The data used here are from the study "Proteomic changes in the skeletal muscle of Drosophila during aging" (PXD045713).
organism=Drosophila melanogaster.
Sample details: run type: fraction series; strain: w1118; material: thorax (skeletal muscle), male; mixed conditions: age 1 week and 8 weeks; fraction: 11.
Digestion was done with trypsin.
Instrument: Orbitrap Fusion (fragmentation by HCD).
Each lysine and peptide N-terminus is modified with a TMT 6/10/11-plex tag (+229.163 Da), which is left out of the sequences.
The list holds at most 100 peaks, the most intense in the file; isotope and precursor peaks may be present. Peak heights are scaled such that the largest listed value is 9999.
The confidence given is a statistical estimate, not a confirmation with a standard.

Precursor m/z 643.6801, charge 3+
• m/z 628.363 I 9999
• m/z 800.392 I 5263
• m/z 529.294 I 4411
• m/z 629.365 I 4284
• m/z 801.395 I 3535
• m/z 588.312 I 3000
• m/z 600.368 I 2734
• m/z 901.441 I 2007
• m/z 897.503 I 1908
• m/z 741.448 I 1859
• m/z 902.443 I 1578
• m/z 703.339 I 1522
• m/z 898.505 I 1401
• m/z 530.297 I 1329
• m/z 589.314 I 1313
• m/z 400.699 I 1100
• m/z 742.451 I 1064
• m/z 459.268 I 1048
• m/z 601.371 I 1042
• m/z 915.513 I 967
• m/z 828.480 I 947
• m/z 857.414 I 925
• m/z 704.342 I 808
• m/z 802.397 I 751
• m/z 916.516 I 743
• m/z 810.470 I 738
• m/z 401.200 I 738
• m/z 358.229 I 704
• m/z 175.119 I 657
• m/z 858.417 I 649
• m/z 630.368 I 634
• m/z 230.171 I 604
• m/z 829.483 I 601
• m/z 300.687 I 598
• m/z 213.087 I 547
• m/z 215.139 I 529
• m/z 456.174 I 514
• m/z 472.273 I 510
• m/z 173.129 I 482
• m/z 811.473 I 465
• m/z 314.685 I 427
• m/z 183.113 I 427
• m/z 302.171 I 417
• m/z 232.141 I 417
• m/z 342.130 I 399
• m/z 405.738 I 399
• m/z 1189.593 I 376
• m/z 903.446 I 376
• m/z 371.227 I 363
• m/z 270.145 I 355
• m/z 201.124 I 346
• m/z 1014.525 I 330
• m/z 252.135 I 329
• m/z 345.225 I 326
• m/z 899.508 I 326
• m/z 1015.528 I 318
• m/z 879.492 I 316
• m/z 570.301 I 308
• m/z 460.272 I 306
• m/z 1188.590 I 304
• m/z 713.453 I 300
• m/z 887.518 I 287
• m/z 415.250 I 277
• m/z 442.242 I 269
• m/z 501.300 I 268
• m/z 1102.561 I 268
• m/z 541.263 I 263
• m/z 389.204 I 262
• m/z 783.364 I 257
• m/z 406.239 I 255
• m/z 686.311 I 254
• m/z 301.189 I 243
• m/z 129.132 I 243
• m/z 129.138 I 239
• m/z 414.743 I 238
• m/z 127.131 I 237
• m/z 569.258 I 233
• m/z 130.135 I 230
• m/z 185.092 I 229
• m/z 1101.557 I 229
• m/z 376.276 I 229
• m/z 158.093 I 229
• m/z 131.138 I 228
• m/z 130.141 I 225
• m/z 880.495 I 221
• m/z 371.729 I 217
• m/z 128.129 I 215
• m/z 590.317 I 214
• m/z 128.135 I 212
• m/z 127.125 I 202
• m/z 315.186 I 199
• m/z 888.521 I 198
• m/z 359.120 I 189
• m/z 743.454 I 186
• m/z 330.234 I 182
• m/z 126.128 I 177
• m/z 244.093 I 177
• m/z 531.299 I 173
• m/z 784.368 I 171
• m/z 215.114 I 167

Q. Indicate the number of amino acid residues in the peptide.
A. Its length is 17 residues.

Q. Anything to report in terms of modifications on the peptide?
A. No.

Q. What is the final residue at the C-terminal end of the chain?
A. Arginine [R].

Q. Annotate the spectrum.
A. {"175.119": "y1", "232.141": "y2", "345.225": "y3", "459.268": "y4", "588.312": "y5", "703.339": "y6", "800.392": "y7", "400.699": "y7^2", "901.441": "y8", "1014.525": "y9", "1101.557": "y10", "1188.590": "y11", "358.229": "b1", "415.250": "b2", "472.273": "b3", "529.294": "b4", "628.363": "b5", "741.448": "b6", "828.480": "b7", "915.513": "b8", "158.093": "y1-NH3", "215.114": "y2-NH3", "442.242": "y4-NH3", "570.301": "y5-H2O", "686.311": "y6-NH3", "783.364": "y7-NH3", "810.470": "b7-H2O", "897.503": "b8-H2O", "330.234": "a1", "501.300": "a4", "600.368": "a5", "713.453": "a6", "887.518": "a8", "173.129": "internal IS-CO", "183.113": "internal IS-H2O", "185.092": "internal PD-CO", "201.124": "internal IS", "213.087": "internal PD", "215.139": "internal IT", "244.093": "internal EN", "302.171": "internal SIT", "342.130": "internal PDE", "359.120": "internal DEN", "389.204": "internal SSIT", "456.174": "internal PDEN", "569.258": "internal PDENL", "230.171": "whole tag", "126.128": "tag reporter", "127.125": "tag reporter", "127.131": "tag reporter", "128.129": "tag reporter", "128.135": "tag reporter", "129.132": "tag reporter", "129.138": "tag reporter", "130.135": "tag reporter", "130.141": "tag reporter", "131.138": "tag reporter", "401.200": "y7^2 13C", "460.272": "y4 13C", "530.297": "b4 13C", "531.299": "b4 13C2", "589.314": "y5 13C", "590.317": "y5 13C2", "601.371": "a5 13C", "629.365": "b5 13C", "630.368": "b5 13C2", "704.342": "y6 13C", "742.451": "b6 13C", "743.454": "b6 13C2", "784.368": "y7-NH3 13C", "801.395": "y7 13C", "802.397": "y7 13C2", "811.473": "b7-H2O 13C", "829.483": "b7 13C", "888.521": "a8 13C", "898.505": "b8-H2O 13C", "899.508": "b8-H2O 13C2", "902.443": "y8 13C", "903.446": "y8 13C2", "916.516": "b8 13C", "1015.528": "y9 13C", "1102.561": "y10 13C", "1189.593": "y11 13C"}

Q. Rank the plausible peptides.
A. QGGGVISSITPDENLGR [very strong]

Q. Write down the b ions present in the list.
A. b1, b2, b3, b4, b5, b6, b7 and b8.

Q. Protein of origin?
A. OCIA domain-containing protein 1 (asrij, Q9W1X9), residues 117 to 133.

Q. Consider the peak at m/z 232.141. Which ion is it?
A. m/z 232.141: y2, the last 2 residues (GR), charge 1+.

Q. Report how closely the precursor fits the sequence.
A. Compared with the calculated m/z (643.6795), the error amounts to +1.0 ppm.